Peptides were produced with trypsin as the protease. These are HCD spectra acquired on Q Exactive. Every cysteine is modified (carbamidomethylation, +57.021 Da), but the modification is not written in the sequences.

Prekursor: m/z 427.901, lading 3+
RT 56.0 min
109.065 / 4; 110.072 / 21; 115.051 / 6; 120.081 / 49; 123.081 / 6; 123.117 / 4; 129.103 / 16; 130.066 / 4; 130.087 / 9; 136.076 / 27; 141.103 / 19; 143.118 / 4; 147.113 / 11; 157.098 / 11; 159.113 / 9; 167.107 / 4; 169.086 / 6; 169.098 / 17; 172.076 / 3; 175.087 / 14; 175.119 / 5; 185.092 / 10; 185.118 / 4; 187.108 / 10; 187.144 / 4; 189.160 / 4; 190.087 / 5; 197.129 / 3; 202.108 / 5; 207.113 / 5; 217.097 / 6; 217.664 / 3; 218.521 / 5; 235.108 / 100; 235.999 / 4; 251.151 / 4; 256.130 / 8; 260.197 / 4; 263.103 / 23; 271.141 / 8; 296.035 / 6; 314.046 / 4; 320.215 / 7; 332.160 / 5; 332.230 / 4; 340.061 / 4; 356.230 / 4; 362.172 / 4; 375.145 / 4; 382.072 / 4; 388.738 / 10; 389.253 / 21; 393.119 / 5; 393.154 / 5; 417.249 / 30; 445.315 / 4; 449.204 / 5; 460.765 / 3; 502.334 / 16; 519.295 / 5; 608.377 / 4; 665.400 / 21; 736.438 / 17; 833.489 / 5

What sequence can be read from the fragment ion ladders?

The neutral mass is 1280.681 Da for the 3+ precursor at m/z 427.901.

The y ions, taken from the C-terminus, build up from water plus a proton (19.018):
y1 147.113: +128.095 = K
y? 389.253: +242.140 = a gap consistent with E + L/I, or K + N
y? 502.334: +113.081 = L/I
y? 665.400: +163.066 = Y
y? 736.438: +71.038 = A
y? 833.489: +97.051 = P
Gap from the last y ion to MH+: 448.20 = unidentified residues

b series from the N-terminal end, starting value H+ (1.007):
b2 263.103: +262.096 = a gap consistent with D + F, or M + M
b3 362.172: +99.069 = V
b4 449.204: +87.032 = S

These steps get as far as (262.096 Da)VSPAYL(242.140 Da)K, leaving the gaps open. I and L are not distinguished.

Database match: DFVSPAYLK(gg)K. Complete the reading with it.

Gap 262.096 -> DF (262.095)
Gap 242.140 -> K(gg) (242.138)
The whole peptide comes to 1280.676 Da, against 1280.681 measured.

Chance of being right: 0.99
Peak assignments:
120.08,imm F
129.10,y1-H2O
130.09,y1-NH3
136.08,imm Y
141.10,internal PA-CO
147.11,y1
157.10,internal SP-CO
159.11,internal VS-CO
169.10,internal PA
185.09,internal SP
187.11,internal VS
235.11,a2
256.13,internal SPA
263.10,b2
332.16,internal PAY
356.23,internal LK(gg)
362.17,b3
389.25,y2
417.25,y6++
449.20,b4
460.77,y7++
502.33,y3
519.30,internal YLK(gg)
665.40,y4
736.44,y5
833.49,y6